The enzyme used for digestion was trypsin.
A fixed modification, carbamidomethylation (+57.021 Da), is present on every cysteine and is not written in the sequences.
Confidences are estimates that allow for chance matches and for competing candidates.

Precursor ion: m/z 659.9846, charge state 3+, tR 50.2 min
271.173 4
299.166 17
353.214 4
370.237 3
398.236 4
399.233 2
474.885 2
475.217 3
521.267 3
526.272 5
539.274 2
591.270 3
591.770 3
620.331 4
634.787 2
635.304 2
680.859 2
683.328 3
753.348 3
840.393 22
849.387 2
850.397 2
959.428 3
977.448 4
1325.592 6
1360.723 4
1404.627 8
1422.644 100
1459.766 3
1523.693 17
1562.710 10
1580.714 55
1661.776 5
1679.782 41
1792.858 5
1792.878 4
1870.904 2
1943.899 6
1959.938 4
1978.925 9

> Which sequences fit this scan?
#1 ANIVGTPGSGFGAHGEGFFR (confidence 99%)

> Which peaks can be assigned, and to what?
271.17 a3 | 299.17 b3 | 398.24 b4 | 526.27 y4 | 539.27 b6-NH3 | 591.27 y11²⁺ | 591.77 y11²⁺ 13C | 634.79 y12²⁺ | 753.35 y15-H2O²⁺ | 840.39 y17²⁺ | 849.39 y7 | 850.40 y7 13C | 959.43 y9-H2O | 977.45 y9 | 1325.59 y13 | 1404.63 y14-H2O | 1422.64 y14 | 1523.69 y15 | 1562.71 y16-H2O | 1580.71 y16 | 1661.78 y17-H2O | 1679.78 y17 | 1792.88 y18

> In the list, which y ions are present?
y4, y7, y9, y11, y12, y13, y14, y15, y16, y17 and y18.

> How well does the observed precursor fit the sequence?
With a calculated m/z of 659.9904, the error comes to -8.8 ppm.